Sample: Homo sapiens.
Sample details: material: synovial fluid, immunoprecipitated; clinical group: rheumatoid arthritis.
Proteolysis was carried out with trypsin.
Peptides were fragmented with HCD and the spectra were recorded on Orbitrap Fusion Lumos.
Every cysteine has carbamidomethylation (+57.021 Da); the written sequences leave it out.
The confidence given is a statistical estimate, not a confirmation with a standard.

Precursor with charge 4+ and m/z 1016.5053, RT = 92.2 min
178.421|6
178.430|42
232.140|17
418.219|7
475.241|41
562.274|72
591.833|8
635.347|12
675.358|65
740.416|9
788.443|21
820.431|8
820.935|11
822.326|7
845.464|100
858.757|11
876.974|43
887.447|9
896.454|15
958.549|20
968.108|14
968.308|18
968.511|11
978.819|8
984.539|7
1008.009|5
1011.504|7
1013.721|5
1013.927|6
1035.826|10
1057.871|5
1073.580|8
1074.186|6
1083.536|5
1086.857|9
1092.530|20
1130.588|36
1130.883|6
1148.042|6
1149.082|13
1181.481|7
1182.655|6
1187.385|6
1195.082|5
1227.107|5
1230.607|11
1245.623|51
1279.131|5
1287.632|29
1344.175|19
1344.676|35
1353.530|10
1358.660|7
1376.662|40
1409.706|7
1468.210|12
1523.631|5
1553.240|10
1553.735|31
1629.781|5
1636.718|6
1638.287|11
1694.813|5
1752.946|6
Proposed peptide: LKDPVKM[Oxidation]GPTVSPICLPGTSSDYNLMDGDLGLISGWGR (99%)
Modified residues: oxidation on M7
Intensity explained: 77%
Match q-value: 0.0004
Taxon: Homo sapiens
Peak labels:
  232.14 y2
  418.22 y3
  475.24 y4
  562.27 y5
  591.83 b11++
  635.35 b12++
  675.36 y6
  740.42 b14++
  788.44 y7
  820.43 b15++
  820.94 b15++ M+1
  845.46 y8
  858.76 b24+++
  876.97 b16++
  896.45 b25+++
  958.55 y9
  1035.83 b29+++
  1073.58 y10
  1092.53 b31+++
  1130.59 y11
  1149.08 b22++
  1182.66 b11
  1230.61 b23++
  1245.62 y12
  1279.13 b24-NH3++
  1287.63 b24++
  1344.18 b25++
  1344.68 b25++ M+1
  1358.66 y13-H2O
  1376.66 y13
  1409.71 b26++
  1553.24 b29++
  1553.74 b29++ M+1
  1629.78 b31-NH3++
  1638.29 b31++
  1752.95 b16